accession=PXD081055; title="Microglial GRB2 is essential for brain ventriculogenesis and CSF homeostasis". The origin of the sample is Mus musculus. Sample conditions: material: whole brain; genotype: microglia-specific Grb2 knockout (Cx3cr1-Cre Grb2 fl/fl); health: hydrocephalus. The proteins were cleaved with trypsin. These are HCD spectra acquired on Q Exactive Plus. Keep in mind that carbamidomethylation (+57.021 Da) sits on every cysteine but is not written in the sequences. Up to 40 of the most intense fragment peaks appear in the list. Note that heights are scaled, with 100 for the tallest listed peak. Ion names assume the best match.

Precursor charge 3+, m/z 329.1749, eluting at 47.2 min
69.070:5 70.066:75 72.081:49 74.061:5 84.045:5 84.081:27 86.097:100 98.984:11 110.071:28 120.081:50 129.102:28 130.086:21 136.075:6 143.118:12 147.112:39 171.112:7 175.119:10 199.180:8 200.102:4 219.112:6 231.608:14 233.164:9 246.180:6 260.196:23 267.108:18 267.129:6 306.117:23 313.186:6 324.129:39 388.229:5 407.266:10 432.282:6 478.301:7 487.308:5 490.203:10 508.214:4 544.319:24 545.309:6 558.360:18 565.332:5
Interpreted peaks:
ion	m/z
imm(L/I)	86.097
imm(P)	70.066
imm(F)	120.081
y1	147.112
b3	324.129
y1-H2O	129.102
imm(H)	110.071
imm(K-NH3)	84.081
b3-H2O	306.117
y2	260.196
y1-NH3	130.086
b2	267.108
y3	407.266
b5-H2O	490.203
y4	478.301
AF internal	219.112
y5	565.332
imm(E-H2O)	84.045
y1^2+	74.061
b5	508.214
Call: HEGPSAFLK [0.99]
PTMs: none; Formula: C45H68N12O13; Theoretical neutral mass: 984.5029 Da; Mass error: -0.0 ppm; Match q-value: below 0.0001; Protein: Mitochondrial glutamate carrier 1 (Slc25a22, Q9D6M3); Protein positions: 278-286; Protein's organism: Mus musculus; Stretches of unproven order: H1-E2